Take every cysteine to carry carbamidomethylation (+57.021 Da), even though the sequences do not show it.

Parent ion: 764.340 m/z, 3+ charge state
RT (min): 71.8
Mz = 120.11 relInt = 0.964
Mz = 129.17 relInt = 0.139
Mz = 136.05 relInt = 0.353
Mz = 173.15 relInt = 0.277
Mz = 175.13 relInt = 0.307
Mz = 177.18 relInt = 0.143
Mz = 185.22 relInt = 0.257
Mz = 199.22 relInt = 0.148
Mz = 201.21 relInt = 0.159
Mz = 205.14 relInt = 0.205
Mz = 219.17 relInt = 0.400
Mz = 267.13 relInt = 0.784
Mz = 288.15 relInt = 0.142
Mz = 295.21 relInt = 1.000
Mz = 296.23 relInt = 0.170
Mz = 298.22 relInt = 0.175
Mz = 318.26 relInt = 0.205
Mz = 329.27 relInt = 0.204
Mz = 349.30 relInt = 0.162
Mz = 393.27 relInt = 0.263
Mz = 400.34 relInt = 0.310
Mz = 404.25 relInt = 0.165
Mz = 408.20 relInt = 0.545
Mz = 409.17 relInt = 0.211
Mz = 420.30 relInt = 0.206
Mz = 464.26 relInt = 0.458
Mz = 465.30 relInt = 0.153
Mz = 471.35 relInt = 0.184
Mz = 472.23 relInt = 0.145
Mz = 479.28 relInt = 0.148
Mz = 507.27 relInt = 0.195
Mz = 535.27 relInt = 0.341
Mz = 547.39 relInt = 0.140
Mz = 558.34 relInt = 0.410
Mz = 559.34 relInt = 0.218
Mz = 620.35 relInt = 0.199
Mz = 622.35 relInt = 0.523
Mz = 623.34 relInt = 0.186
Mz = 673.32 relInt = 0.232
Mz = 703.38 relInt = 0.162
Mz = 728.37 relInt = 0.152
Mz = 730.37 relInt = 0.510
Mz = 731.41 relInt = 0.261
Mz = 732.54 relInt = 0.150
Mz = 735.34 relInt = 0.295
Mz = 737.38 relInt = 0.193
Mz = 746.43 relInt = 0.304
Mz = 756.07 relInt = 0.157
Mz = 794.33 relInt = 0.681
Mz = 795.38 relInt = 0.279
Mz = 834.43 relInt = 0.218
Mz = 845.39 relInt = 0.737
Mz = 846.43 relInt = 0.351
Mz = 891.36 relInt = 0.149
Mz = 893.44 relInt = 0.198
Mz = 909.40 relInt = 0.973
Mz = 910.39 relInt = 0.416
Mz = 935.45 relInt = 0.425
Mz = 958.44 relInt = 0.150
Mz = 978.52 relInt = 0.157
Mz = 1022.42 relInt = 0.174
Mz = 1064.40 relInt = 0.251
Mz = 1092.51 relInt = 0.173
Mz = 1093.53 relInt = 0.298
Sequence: YMLVDGQGNFGSIDGDSAAAM[Oxidation]R, 0.99
Chemical formula: C95H147N27O35S2
Intensity explained: 50%
Bond coverage: 13 of 21
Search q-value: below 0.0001
Interpreted peaks:
m/z 120.11: imm F
m/z 136.05: imm Y
m/z 175.13: y1
m/z 267.13: a2
m/z 295.21: b2
m/z 393.27: y3
m/z 408.20: b3
m/z 409.17: b3 isotope
m/z 464.26: y4
m/z 465.30: y4 isotope
m/z 479.28: a4
m/z 507.27: b4
m/z 535.27: y5
m/z 622.35: y6 or b5
m/z 737.38: y7
m/z 794.33: y8
m/z 795.38: y8 isotope
m/z 891.36: y9-H2O
m/z 909.40: y9
m/z 910.39: y9 isotope
m/z 978.52: b9
m/z 1022.42: y10
m/z 1064.40: y21^2+
m/z 1092.51: y11-NH3

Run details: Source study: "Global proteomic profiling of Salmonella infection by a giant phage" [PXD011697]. Experimental condition: organism: Salmonella enterica serovar Typhimurium; material: cells; medium: M9CA medium with glucose. enzyme=trypsin. Tandem mass spectra were obtained on Orbitrap Fusion Lumos. Expect fragment mass errors of up to 0.5 m/z.